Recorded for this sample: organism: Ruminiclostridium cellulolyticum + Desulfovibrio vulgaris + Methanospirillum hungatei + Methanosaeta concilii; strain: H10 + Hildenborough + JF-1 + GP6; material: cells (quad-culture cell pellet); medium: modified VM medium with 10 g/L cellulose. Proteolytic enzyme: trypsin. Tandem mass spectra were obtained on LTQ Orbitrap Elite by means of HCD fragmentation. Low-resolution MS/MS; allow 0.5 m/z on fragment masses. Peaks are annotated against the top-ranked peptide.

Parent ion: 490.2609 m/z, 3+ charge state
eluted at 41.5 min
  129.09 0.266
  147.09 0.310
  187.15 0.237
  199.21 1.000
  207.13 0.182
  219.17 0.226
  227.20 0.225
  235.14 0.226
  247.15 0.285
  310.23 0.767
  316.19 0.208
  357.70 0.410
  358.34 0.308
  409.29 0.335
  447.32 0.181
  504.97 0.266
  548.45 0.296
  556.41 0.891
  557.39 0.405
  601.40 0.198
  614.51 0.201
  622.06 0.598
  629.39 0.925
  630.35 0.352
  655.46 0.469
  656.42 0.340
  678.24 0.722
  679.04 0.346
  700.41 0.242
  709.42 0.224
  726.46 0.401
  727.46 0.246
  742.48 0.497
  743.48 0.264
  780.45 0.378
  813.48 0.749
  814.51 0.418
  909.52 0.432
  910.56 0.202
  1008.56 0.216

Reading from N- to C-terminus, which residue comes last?
Lysine (K).

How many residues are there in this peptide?
It has 13 residues.

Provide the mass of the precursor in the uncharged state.
The expression (m/z − 1.00728) × 3 evaluates to 1467.761 Da.

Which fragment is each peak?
[(147.09, "y1"), (447.32, "y4"), (709.42, "y6"), (780.45, "y7"), (909.52, "y8"), (1008.56, "y9"), (504.97, "y9²⁺"), (548.45, "y10²⁺"), (622.06, "y11²⁺"), (678.24, "y12²⁺"), (227.20, "b2"), (129.09, "y1-H2O"), (199.21, "a2"), (910.56, "y8 13C")]

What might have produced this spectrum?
{"LIFSVEAFDGKDK": "99%"}